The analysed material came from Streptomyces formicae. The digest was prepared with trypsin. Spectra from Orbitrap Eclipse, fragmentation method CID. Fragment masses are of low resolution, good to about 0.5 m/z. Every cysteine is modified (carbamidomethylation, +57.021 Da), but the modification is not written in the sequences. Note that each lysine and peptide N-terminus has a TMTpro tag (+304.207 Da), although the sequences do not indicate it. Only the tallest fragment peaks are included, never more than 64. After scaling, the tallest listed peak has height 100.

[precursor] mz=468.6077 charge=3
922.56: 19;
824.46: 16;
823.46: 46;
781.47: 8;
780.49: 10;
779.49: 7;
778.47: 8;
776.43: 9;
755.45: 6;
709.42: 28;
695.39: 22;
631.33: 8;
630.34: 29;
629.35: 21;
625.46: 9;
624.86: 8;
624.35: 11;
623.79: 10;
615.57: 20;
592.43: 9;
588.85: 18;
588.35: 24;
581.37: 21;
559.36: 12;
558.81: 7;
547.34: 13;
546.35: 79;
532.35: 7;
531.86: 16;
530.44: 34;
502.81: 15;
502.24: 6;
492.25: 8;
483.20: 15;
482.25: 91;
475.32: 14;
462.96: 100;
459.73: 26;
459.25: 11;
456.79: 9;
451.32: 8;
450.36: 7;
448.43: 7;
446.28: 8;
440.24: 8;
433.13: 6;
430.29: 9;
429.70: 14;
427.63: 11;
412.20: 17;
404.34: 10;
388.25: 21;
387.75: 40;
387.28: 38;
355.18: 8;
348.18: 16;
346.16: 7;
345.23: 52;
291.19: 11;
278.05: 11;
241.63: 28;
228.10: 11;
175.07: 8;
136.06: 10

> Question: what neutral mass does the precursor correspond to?
M = (m/z − 1.00728) × 3 = 1402.801 Da.

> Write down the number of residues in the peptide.
Length: 10 residues.

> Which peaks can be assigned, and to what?
y1+ +R = 175.07; y3+ +GL = 345.23; y4+ +H = 482.25; y4++ = 241.63; y5+ +V = 581.37; y5++ = 291.19; y6+ +N = 695.39; y6++ = 348.18; y7++ +Y = 429.70; b1+ +V = 404.34; b2+ +A = 475.32; b3+ +A = 546.35; b4+ +Y = 709.42; b4++ = 355.18; b5+ +N = 823.46; b5++ = 412.20; b6+ +V = 922.56; b7++ +H = 530.44; b8++ +G = 558.81; b9++ +L = 615.57; p-H2O+++ = 462.96; immonium Y = 136.06; y4+ iso1 = 483.20; b3+ iso1 = 547.34; b5+ iso1 = 824.46

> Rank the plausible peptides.
VAAYNVHGLR - firm